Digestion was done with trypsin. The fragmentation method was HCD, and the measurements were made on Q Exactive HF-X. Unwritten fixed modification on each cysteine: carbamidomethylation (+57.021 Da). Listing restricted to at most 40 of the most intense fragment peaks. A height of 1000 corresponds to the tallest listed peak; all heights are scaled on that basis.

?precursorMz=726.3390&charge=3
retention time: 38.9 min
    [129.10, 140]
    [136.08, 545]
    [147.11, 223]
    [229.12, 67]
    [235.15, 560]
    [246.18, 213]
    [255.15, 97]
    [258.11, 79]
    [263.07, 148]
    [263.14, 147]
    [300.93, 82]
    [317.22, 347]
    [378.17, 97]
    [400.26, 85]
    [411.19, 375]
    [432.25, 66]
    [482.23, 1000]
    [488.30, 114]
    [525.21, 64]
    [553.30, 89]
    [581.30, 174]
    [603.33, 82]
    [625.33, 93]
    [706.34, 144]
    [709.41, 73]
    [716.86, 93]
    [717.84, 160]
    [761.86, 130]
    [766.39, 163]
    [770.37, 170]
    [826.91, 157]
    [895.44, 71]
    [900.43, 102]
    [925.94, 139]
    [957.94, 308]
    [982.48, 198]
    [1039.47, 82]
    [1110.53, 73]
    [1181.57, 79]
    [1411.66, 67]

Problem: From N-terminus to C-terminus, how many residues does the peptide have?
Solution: 18 residues long.

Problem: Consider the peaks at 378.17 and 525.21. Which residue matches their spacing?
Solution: The distance between the peaks is 147.04, which fits the residue mass of methionine (M) with oxidation, 147.04.

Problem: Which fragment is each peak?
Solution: a2 = 235.15, Imm-Y = 136.08, y16^2 = 957.94, y1 = 147.11, y8 = 982.48, y13^2 = 770.37, y6 = 766.39, y14^2 = 826.91, int. DM[Oxidation] = 263.07, b2 = 263.14, y12^2 = 706.34, y1-H2O = 129.10, y16-CH4SO^2 = 925.94, y13-NH3^2 = 761.86, y4 = 488.30, y15^2 = 900.43, b3 = 378.17, y5 = 603.33, y17^2 = 1039.47, y10 = 1181.57, y9 = 1110.53, y7 = 895.44, y12 = 1411.66, b4 = 525.21

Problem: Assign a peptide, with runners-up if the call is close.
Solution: VYDM[Oxidation]LQTEAQSEYDANRK, probability 99%

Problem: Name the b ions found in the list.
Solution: b2, b3 and b4.